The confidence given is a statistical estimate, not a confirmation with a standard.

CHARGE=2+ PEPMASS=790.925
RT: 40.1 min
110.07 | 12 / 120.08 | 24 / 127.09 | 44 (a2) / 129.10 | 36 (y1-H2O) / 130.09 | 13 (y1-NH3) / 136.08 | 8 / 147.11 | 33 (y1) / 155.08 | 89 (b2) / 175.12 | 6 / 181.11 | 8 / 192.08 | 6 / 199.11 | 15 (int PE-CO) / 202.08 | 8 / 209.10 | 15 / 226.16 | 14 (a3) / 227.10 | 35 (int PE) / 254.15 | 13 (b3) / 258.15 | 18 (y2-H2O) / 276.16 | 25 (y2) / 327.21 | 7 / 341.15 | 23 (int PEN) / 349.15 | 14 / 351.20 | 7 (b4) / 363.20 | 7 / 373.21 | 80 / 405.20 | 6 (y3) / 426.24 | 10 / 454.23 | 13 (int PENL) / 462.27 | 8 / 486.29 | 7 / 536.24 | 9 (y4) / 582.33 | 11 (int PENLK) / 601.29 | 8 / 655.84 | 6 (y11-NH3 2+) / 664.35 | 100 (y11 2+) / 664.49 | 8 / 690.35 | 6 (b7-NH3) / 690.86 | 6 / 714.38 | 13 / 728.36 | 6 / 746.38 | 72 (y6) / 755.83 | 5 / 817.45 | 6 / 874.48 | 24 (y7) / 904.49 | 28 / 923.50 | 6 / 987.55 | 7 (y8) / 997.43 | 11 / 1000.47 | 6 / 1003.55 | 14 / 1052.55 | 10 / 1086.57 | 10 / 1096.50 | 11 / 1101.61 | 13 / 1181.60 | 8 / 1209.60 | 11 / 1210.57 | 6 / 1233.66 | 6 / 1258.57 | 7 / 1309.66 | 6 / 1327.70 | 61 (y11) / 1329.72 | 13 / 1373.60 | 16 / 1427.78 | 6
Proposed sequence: GPVPENLKPLMEEK (confidence 0.99)
Chemical formula: C70H117N17O22S; Share of listed intensity explained: 60%; Bonds covered: 10 of 13; Protein's organism: Saccharomyces cerevisiae; Residues whose order the peaks leave open: G1-P2, E5-N6, P9-L10
Apparently also in the isolation window: EDADFVSNQIVTSR (2+, m/z 790.88): y1 175.12, y3 363.20, y4 462.27, y8 904.49, y9 1003.55

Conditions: The origin of the sample is Saccharomyces cerevisiae. Conditions of this sample: material: mitochondria; genotype: wild type; method: Orbitrap Exploris 480, DDA positive mode. Proteins were cut into peptides with trypsin. Fragmentation by HCD.